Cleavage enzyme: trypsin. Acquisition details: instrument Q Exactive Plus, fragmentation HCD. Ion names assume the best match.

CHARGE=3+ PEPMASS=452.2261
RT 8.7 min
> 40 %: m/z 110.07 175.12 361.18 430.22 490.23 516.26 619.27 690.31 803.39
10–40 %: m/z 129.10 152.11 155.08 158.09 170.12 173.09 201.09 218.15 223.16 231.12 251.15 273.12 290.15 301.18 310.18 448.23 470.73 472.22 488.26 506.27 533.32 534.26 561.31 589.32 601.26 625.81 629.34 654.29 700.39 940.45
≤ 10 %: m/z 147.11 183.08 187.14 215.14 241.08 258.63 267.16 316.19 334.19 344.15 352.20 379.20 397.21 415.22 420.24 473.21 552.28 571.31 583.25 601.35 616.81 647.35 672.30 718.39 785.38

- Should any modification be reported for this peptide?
  Yes, modified as follows: hydroxyisobutyrylation on K3.

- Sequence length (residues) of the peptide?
  The peptide is 11 residues long.

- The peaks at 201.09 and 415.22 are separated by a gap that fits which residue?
  Gap 214.13: lysine (K) with hydroxyisobutyrylation, residue mass 214.13.

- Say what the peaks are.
  175.12 is y1 +R, 290.15 is y2 +D, 361.18 is y3 +A, 490.23 is y4 +E, 619.27 is y5 +E, 690.31 is y6 +A, 803.39 is y7 +I, 940.45 is y8 +H, 470.73 is y8(2+), 201.09 is b2 +EA, 415.22 is b3 +K(hib), 552.28 is b4 +H, 158.09 is y1-NH3, 273.12 is y2-NH3, 472.22 is y4-H2O, 601.26 is y5-H2O, 672.30 is y6-H2O, 785.38 is y7-H2O, 183.08 is b2-H2O, 397.21 is b3-H2O, 534.26 is b4-H2O, 647.35 is b5-H2O, 718.39 is b6-H2O, 173.09 is a2, 223.16 is int. HI-CO, 251.15 is int. HI, 352.20 is int. K(hib)H, 110.07 is immonium H

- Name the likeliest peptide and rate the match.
  EAK(hib)HIAEEADR
Estimated probability: 0.90
Other candidates: n/a

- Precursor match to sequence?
  That is an error of +3.0 ppm, since the calculated m/z is 452.2248.

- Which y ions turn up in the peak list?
  y1, y2, y3, y4, y5, y6, y7 and y8.